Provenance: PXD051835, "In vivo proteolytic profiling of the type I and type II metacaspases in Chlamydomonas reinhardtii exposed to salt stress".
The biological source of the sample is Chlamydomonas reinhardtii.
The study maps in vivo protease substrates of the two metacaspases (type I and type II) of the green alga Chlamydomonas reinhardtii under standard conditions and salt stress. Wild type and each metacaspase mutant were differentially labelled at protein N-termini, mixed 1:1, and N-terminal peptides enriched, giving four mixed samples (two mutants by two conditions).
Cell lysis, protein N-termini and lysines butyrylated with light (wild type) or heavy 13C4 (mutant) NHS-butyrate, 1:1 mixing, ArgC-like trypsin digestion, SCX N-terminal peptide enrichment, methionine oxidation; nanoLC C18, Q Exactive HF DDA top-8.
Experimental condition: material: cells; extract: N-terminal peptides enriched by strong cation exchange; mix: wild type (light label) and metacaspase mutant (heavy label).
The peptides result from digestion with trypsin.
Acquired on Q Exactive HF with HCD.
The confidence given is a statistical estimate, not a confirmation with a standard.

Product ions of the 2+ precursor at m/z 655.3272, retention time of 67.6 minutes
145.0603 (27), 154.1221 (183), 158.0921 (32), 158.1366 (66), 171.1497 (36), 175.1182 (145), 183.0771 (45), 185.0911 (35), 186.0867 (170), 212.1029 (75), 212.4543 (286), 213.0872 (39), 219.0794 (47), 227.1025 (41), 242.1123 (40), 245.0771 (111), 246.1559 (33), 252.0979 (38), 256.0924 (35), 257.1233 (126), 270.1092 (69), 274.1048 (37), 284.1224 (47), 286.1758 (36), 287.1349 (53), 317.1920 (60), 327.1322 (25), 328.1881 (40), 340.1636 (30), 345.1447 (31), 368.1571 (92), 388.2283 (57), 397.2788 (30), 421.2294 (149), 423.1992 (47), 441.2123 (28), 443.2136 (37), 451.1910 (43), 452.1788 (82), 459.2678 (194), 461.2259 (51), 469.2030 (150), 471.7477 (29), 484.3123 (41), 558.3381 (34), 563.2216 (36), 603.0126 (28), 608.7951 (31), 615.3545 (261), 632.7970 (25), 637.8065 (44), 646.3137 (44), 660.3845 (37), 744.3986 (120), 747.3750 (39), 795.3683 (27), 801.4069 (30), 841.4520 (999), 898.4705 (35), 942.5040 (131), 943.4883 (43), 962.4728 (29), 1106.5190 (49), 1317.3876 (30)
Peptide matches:
* (-17.03)-QAGQTPEGVAAAAR (almost certain, 99%)
Modifications: cyclisation to pyroglutamate on the N-terminus; Elemental formula: C54H88N18O20; Monoisotopic mass: 1308.6422 Da; Error: -1.8 ppm; Bonds covered: 11 of 13; Measured neutral mass: 1308.640 Da; Order not fixed by the main ion series: Q1-A2, G3-Q4
Assigned peaks:
y1-NH3 158.09
y1 175.12
b2 183.08
internal-GQ 186.09
a3 212.10
internal-PE 227.10
y2 246.16
internal-AGQ 257.12
internal-PEG 284.12
internal-GQT 287.13
y3 317.19
a4 340.16
b4 368.16
y4 388.23
y9 2+ 421.23
a5 441.21
b5-H2O 451.19
b5-NH3 452.18
y5 459.27
b5 469.20
y10 2+ 471.75
y6 558.34
y7 615.35
prec-H2O 2+ 646.31
y8 744.40
y9 841.45
y10 942.50